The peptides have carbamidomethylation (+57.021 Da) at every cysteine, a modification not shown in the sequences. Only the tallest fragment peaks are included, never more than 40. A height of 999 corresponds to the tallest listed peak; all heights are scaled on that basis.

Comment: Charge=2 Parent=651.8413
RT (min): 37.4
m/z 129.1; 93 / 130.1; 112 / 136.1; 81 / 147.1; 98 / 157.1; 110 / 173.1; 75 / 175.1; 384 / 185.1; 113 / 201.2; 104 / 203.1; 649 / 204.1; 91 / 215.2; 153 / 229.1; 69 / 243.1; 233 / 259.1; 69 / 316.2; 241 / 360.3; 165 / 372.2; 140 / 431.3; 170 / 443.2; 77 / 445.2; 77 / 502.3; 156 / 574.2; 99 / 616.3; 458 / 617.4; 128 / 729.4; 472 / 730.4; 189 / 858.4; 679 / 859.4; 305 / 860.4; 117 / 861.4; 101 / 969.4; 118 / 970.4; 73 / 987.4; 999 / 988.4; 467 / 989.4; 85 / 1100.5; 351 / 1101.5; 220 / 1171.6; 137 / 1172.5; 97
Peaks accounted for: 147.1 -> y1, 360.3 -> y4, 431.3 -> y5, 502.3 -> y6, 616.3 -> y7, 729.4 -> y8, 858.4 -> y9, 987.4 -> y10, 1100.5 -> y11, 1171.6 -> y12, 203.1 -> b2, 316.2 -> b3, 445.2 -> b4, 574.2 -> b5, 129.1 -> y1-H2O, 130.1 -> y1-NH3, 229.1 -> y2-NH3, 969.4 -> y10-H2O, 185.1 -> b2-H2O, 175.1 -> a2, 617.4 -> y7 iso1, 730.4 -> y8 iso1, 859.4 -> y9 iso1, 988.4 -> y10 iso1, 1101.5 -> y11 iso1, 1172.5 -> y12 iso1
Rank 1: MAIEEINAAGGVK [99%]
Modified residues: none | Chemical formula: C55H95N15O19S | Mass error: +2.4 ppm | Cleavages seen: 10 of 12 | Order not fixed by the main ion series: G10-V12

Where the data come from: 100–120 l seawater filtered on 3 µm and 0.2 µm filters; SDS/HEPES extraction, magnetic bead (SP3) cleanup, trypsin digestion; C18 nanoLC, 100-min gradient, Orbitrap Fusion DDA with ion-trap MS/MS; label-free spectral counting. The enzyme used for digestion was trypsin. Note that the instrument was Orbitrap Fusion. The fragment scans are low resolution (about ±0.5 m/z).